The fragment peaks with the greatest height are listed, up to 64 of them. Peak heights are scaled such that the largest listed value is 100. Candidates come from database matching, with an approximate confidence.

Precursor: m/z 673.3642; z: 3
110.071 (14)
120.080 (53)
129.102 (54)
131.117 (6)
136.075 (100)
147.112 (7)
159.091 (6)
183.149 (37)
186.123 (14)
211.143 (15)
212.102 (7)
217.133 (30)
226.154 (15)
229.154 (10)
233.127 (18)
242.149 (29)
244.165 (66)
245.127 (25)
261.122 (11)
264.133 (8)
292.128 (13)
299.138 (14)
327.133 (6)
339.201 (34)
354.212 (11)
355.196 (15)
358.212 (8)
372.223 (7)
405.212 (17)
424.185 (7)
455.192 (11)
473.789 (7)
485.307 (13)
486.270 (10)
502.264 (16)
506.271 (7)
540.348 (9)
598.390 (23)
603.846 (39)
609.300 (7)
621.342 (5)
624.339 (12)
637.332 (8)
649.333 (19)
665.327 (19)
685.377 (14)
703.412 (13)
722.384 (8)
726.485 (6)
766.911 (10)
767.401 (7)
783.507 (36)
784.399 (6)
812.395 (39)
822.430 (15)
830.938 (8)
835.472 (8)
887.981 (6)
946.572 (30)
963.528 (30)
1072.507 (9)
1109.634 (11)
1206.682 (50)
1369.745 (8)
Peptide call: FPLQYYPYYGKLLQPK, near certain
Modifications: none
Error: -0.3 ppm
Bond coverage: 15 of 15
Protein match: Sodium/potassium-transporting ATPase subunit beta-1 (ATP1B1, P05026)
Protein positions: 238-253
Taxon: Homo sapiens
Residues the ladder does not order: none
Annotated peaks: 147.112 is y1 | 244.165 is y2 | 372.223 is y3 | 485.307 is y4 | 598.390 is y5 | 726.485 is y6 | 783.507 is y7 | 946.572 is y8 | 473.789 is y8^2 | 1109.634 is y9 | 1206.682 is y10 | 603.846 is y10^2 | 1369.745 is y11 | 685.377 is y11^2 | 766.911 is y12^2 | 830.938 is y13^2 | 624.339 is y15^3 | 245.127 is b2 | 358.212 is b3 | 486.270 is b4 | 649.333 is b5 | 812.395 is b6 | 1072.507 is b8 | 129.102 is y1-H2O | 226.154 is y2-H2O | 354.212 is y3-H2O | 355.196 is y3-NH3 | 822.430 is y13-NH3^2 | 217.133 is a2 | 621.342 is a5 | 784.399 is a6 | 183.149 is internal PL-CO | 186.123 is internal GK | 211.143 is internal PL | 233.127 is internal YP-CO | 242.149 is internal LQ | 261.122 is internal YP | 264.133 is internal QY-CO | 292.128 is internal QY | 299.138 is internal YY-CO | 327.133 is internal YY | 339.201 is internal PLQ | 405.212 is internal LQY | 424.185 is internal YYP | 455.192 is internal QYY | 502.264 is internal PLQY | 609.300 is internal PYYGK | 665.327 is internal PLQYY | 722.384 is internal PYYGKL | 120.080 is F immonium | 136.075 is Y immonium

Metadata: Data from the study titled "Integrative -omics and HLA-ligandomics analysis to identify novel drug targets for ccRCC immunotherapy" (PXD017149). The analysed material came from Homo sapiens. Data were acquired on peptides that had not been treated with a protease. Tandem mass spectra were obtained on LTQ Orbitrap by means of HCD fragmentation.